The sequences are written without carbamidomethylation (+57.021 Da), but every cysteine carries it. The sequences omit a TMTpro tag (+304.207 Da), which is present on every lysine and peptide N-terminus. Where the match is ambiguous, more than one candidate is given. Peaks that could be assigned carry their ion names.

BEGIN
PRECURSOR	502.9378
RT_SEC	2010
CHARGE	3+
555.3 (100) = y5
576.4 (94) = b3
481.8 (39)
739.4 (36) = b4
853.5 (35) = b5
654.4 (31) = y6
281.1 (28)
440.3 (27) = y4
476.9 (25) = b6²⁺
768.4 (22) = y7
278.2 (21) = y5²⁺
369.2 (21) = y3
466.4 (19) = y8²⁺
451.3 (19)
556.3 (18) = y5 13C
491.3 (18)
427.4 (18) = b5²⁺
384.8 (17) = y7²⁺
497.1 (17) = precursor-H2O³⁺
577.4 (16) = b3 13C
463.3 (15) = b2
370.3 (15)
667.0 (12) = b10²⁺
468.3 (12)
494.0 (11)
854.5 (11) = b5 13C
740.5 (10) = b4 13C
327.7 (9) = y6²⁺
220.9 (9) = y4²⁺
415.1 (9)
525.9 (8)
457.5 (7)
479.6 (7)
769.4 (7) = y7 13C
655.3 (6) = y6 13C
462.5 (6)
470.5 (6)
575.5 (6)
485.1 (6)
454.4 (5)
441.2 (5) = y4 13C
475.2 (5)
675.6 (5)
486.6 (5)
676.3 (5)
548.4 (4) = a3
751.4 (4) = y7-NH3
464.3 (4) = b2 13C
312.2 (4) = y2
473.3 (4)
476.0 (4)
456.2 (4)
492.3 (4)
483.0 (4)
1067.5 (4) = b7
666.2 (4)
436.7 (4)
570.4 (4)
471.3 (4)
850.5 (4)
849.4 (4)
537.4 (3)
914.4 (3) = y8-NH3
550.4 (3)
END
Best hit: SALYNVDAGHR (prob. 0.99)
Chemical formula: C59[13C]7H104N18[15N]2O20 | Theoretical neutral mass: 1505.7911 Da | Share of listed intensity explained: 70% | Bond coverage: 9 of 10 | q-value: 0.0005 | Protein: Prohibitin 1 (PHB1, P35232) | Protein positions: 25-35 | Precursor neutral mass: 1505.792 Da | Cleavage: one end was not made by the enzyme | Residues whose order the peaks leave open: S1-A2

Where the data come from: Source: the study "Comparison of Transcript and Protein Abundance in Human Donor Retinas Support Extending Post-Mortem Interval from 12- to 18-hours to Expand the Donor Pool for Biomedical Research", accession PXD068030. Taxon: Homo sapiens. Sample details: material: retina (macular punch inferior to fovea); mixed in multiplex: post-mortem interval 12 h and 18 h, 7 donors; fraction: high pH fraction 22% acetonitrile. enzyme=trypsin. Precursors were fragmented using CID; instrument: Orbitrap Eclipse. Fragment m/z values are accurate only to about 0.5.